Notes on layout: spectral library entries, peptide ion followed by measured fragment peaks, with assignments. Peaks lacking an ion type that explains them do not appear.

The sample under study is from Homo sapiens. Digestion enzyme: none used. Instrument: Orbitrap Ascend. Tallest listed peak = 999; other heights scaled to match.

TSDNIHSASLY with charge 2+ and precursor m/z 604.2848
136.076 736 immonium Y
161.092 128 a2
171.076 227 b2-H2O
182.081 999 y1
189.087 130 b2
228.098 132 SAS-H2O internal
246.109 60 SAS internal
295.166 121 y2
359.194 74 SASL internal
401.130 114 b4-NH3
418.157 91 b4
448.200 69 b9-H2O^2
650.288 102 b6-H2O
668.300 191 b6
677.326 103 y6
755.332 172 b7
808.358 114 b8-H2O
826.371 224 b8
895.390 847 b9-H2O
913.401 914 b9
1008.477 294 b10-H2O
1009.466 112 b10-NH3
1019.487 215 y9
1026.494 140 b10
1106.520 90 y10
Est. probability: 99%

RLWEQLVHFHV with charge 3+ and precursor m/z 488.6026
110.071 364 immonium H
120.081 327 immonium F
255.145 460 y2
384.204 194 y3-H2O
402.215 245 y3
456.271 159 b3
521.263 153 y4-H2O
539.274 304 y4
585.311 730 b4
638.342 387 y5
696.345 226 b5-NH3
713.370 999 b5
826.460 269 b6
925.526 340 b7
Est. probability: 99%

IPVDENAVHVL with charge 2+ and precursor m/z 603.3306
110.071 102 immonium H
183.150 60 a2
211.145 57 b2
231.171 35 y2
312.156 46 PVD internal
368.229 135 y3
626.275 27 PVDENA internal
652.375 37 y6
739.367 31 b7
781.422 24 y7
821.406 29 b8-NH3
838.434 126 b8
896.449 241 y8
975.493 425 b9
995.527 132 y9
1074.561 132 b10
1092.569 999 y10
1205.656 462 p
Est. probability: 99%

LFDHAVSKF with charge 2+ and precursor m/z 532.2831
110.071 27 immonium H
120.081 203 immonium F
166.087 67 y1
233.165 138 a2
294.181 58 y2
324.131 42 DHA internal
344.693 22 y6^2
381.213 48 y3
423.200 41 DHAV internal
440.739 37 b8-H2O^2
475.741 53 y8^2
513.249 53 b4
551.320 63 y5
556.290 52 a5
584.283 165 b5
655.359 32 a6
683.349 171 b6
688.381 70 y6
752.373 97 b7-H2O
770.385 148 b7
803.405 331 y7
898.479 133 b8
950.471 49 y8
1063.559 999 p
Est. probability: 99%

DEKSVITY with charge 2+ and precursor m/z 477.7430
136.076 718 immonium Y
159.112 33 SV-CO internal
182.081 999 y1
187.108 34 SV internal
187.144 65 IT-CO internal
215.139 92 IT internal
217.082 233 a2
245.078 43 b2
265.118 125 y2-H2O
283.129 917 y2
300.192 56 SVI internal
355.161 98 b3-H2O
373.173 106 b3
378.203 44 y3-H2O
387.207 102 b7^2
401.240 45 SVIT internal
428.287 209 KSVI internal
442.192 128 b4-H2O
460.201 145 b4
468.741 93 p-H2O^2
531.280 66 a5
541.261 387 b5-H2O
559.272 427 b5
644.365 133 a6
654.346 196 b6-H2O
672.357 500 b6
692.404 42 y6-H2O
710.411 110 y6
755.395 248 b7-H2O
773.406 205 b7
Est. probability: 99%